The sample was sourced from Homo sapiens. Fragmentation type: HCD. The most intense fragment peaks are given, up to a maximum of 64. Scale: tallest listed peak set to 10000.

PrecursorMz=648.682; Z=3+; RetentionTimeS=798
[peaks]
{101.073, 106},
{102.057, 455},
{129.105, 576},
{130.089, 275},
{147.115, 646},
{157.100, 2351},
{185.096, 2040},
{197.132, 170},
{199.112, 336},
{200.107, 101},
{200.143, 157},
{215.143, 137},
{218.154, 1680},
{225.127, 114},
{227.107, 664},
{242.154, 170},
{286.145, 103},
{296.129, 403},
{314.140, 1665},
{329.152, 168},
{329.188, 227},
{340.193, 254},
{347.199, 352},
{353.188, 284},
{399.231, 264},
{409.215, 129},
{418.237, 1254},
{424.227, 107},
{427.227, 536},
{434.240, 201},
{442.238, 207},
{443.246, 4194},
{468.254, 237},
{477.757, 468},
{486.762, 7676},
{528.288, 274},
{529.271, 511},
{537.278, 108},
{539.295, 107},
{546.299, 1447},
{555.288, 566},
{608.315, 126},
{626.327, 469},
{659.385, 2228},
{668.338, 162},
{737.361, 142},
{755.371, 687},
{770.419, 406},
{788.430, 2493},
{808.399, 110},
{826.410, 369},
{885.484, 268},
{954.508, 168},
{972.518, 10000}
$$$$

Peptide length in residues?
Length: 17 residues.

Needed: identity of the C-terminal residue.
K (lysine).

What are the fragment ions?
101.073 is imm. Q, 102.057 is imm. E, 129.105 is y1-H2O, 130.089 is y1-NH3, 147.115 is y1, 157.100 is internal SP-CO, 185.096 is internal SP, 200.107 is internal QA, 200.143 is y2-H2O, 218.154 is y2, 227.107 is b2-NH3, 242.154 is internal LQ, 296.129 is internal SPE-H2O, 314.140 is internal SPE, 329.152 is internal QAE, 329.188 is y3-H2O, 340.193 is b3-NH3, 347.199 is y3, 418.237 is y4, 427.227 is internal SPEL, 434.240 is y8-H2O++, 442.238 is internal KSPE, 443.246 is y8++, 468.254 is internal PELQ, 477.757 is y9-H2O++, 486.762 is y9++, 528.288 is y5-H2O, 529.271 is y5-NH3, 539.295 is internal PELQA, 546.299 is y5, 659.385 is y6, 668.338 is internal PELQAE, 770.419 is y7-H2O, 788.430 is y7, 885.484 is y8, 954.508 is y9-H2O, 972.518 is y9

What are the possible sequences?
1) KDLMEKVKSPELQAEAK (99%)

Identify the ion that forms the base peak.
The ion observed at m/z 972.518 is y9. It represents the last 9 residues (SPELQAEAK), charge 1+.

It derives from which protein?
Apolipoprotein A-II (APOA2, P02652), residues 46 to 62.

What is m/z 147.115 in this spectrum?
The peak at m/z 147.115 is the ion y1, which here means the last residue (K), charge 1+.